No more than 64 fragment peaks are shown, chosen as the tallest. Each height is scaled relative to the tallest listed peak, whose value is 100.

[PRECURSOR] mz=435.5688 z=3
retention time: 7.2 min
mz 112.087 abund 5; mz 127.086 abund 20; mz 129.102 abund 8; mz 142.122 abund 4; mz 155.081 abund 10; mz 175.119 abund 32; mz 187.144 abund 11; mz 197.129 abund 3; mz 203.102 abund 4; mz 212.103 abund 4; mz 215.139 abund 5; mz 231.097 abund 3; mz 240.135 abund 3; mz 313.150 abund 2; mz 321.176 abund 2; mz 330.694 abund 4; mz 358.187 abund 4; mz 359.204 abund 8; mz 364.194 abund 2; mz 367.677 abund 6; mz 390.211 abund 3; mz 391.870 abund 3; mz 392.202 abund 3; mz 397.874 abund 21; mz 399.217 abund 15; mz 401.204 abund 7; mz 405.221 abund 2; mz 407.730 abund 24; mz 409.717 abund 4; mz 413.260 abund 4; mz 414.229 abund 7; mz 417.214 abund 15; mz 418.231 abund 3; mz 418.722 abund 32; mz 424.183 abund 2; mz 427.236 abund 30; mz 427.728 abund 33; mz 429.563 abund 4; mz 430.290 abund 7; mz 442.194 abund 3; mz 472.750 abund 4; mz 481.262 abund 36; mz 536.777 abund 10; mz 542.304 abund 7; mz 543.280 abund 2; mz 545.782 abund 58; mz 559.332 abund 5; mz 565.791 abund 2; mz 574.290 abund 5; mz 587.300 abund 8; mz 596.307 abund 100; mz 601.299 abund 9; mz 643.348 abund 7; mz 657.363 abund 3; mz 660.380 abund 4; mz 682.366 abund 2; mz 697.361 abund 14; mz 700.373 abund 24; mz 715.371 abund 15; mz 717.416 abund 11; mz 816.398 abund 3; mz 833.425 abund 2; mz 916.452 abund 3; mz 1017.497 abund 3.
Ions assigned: 596.307: y10++; 545.782: y9++; 481.262: y8++; 175.119: y1; 397.874: y10+++; 417.214: y7++; 187.144: a2; 536.777: y9-H2O++; 587.300: y10-H2O++; 367.677: y6++; 112.087: R-NH3 immonium; 215.139: b2; 472.750: y8-NH3++; 203.102: int. TE-CO; 429.563: prec-H2O+++; 816.398: y7-NH3; 231.097: int. TE; 197.129: b2-H2O; 565.791: b10++; 364.194: y9+++; 833.425: y7; 321.176: b6-NH3++
Proposed peptide: ITEKVSSNRDR
Probability correct: 99%
PTMs: none
Matched intensity: 48%
Species: Akkermansia muciniphila
Stretches of unproven order: S6-D10
Likely interfering peptide: GPGTEVRR (2+), giving 155.081: b2; 212.103: b3; 313.150: b4; 430.290: y3; 442.194: b5; 559.332: y4; 660.380: y5; 697.361: b7

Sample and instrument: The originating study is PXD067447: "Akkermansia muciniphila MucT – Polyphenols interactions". In terms of species, the sample is from Akkermansia muciniphila ATCC BAA-835. Proteins were proteolysed with trypsin. The measurements used Orbitrap Exploris 480 as the mass spectrometer and HCD for fragmentation.